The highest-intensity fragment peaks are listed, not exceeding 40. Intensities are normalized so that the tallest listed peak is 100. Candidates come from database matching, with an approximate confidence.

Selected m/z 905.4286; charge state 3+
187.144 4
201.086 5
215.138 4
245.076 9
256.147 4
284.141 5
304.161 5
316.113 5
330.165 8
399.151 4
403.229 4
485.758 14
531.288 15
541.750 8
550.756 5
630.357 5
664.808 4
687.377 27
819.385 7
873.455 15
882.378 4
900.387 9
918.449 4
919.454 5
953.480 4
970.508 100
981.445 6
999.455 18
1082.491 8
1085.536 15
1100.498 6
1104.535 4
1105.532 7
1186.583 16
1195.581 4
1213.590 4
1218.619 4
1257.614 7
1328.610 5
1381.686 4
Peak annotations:
* 187.144 = int TL-CO
* 201.086 = b2
* 215.138 = int TL
* 245.076 = int DE
* 284.141 = int PW
* 304.161 = y2
* 316.113 = int DEA
* 330.165 = int TLD
* 403.229 = y3
* 485.758 = y8^2
* 531.288 = y4
* 541.750 = b10-H2O^2
* 550.756 = b10^2
* 630.357 = y5
* 664.808 = b12^2
* 687.377 = y6
* 873.455 = y7
* 882.378 = b8-H2O
* 900.387 = b8
* 953.480 = y8-NH3
* 970.508 = y8
* 981.445 = b9-H2O
* 999.455 = b9
* 1082.491 = b10-H2O
* 1085.536 = y9
* 1100.498 = b10
* 1186.583 = y10
* 1195.581 = b11-H2O
* 1213.590 = b11
* 1257.614 = y11
* 1328.610 = b12
Top hit: EAISHSM(+15.99)QVTLDEATDPWGVQVER
Certainty: 99%
Molecular formula: C115H180N32O42S | Intensity explained: 89% | Bonds covered: 16 of 23

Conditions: Organisms in this study: Aedes aegypti and Dengue virus. The protease here was trypsin.